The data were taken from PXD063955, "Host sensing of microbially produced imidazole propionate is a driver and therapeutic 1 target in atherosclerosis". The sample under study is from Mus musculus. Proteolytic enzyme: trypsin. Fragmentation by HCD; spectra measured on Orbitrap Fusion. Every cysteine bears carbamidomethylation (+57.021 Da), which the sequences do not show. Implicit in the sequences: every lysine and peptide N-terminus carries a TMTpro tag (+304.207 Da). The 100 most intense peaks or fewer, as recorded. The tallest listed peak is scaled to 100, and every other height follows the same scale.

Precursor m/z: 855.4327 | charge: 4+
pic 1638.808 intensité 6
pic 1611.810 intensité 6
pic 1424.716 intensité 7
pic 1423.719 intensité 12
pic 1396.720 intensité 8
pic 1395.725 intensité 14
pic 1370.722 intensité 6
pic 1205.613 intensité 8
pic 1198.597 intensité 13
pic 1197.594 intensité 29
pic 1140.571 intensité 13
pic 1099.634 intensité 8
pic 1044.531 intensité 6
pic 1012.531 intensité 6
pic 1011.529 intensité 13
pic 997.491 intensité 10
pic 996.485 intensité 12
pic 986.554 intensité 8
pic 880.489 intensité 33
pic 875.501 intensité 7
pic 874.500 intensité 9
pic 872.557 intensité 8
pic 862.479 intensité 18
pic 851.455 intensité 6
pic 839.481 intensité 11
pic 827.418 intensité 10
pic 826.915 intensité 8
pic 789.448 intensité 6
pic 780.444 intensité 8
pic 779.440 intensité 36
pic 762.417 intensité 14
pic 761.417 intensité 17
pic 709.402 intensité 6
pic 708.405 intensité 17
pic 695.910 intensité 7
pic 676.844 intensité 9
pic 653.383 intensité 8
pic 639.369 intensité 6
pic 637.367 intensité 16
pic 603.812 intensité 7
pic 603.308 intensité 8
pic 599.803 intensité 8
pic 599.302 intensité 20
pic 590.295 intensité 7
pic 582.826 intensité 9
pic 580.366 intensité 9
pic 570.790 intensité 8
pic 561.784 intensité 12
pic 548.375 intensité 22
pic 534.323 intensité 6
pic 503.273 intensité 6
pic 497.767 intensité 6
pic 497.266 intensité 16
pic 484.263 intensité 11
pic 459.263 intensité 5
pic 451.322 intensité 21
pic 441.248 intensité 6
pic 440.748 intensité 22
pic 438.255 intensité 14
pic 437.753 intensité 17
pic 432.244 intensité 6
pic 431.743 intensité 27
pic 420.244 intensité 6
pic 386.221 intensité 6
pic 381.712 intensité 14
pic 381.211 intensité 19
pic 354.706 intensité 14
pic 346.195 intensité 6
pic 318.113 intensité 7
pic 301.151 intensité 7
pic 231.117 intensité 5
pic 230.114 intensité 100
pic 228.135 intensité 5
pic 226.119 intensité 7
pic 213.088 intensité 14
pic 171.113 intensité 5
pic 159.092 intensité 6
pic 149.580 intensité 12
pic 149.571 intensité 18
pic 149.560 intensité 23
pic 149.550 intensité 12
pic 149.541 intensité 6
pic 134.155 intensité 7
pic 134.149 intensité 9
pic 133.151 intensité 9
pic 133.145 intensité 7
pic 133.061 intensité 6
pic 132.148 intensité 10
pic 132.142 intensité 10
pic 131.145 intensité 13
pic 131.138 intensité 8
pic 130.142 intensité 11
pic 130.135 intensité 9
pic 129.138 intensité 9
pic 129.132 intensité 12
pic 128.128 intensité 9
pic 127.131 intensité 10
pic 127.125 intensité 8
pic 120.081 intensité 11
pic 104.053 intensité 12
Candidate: FGQAATMEGIGAIGGTPPAFNRPAPGAEFAPN
Estimated confidence: 90%
Chemical formula: C147[13C]7H233N39[15N]2O45S
Share of listed intensity explained: 46%
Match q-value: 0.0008
Protein match: Non-POU domain-containing octamer-binding protein (Nono, Q99K48)
Protein positions: 437-468
Protein's organism: Mus musculus
Observed mass: 3417.702 Da
Peptide ends: one end was not made by the enzyme
Order not fixed by the main ion series: F1-Q3, I10-T16, P17-F29, P31-N32
Identified fragments: 104.053 [Imm-M]; 120.081 [Imm-F]; 127.125 [tag reporter]; 127.131 [tag reporter]; 128.128 [tag reporter]; 129.132 [tag reporter]; 129.138 [tag reporter]; 130.135 [tag reporter]; 130.142 [tag reporter]; 131.138 [tag reporter]; 131.145 [tag reporter]; 132.142 [tag reporter]; 132.148 [tag reporter]; 133.145 [tag reporter]; 133.151 [tag reporter]; 134.149 [tag reporter]; 134.155 [tag reporter]; 213.088 [y2-NH3]; 226.119 [internal APG]; 228.135 [internal GIG]; 230.114 [y2]; 231.117 [y2 iso1]; 301.151 [y3]; 318.113 [internal MEG]; 637.367 [b3]; 708.405 [b4]; 709.402 [b4 iso1]; 779.440 [b5]; 780.444 [b5 iso1]; 826.915 [y16²⁺]; 827.418 [y16²⁺ iso1]; 862.479 [b6-H2O]; 880.489 [b6]; 1011.529 [b7]; 1012.531 [b7 iso1]; 1140.571 [b8]; 1197.594 [b9]; 1198.597 [b9 iso1]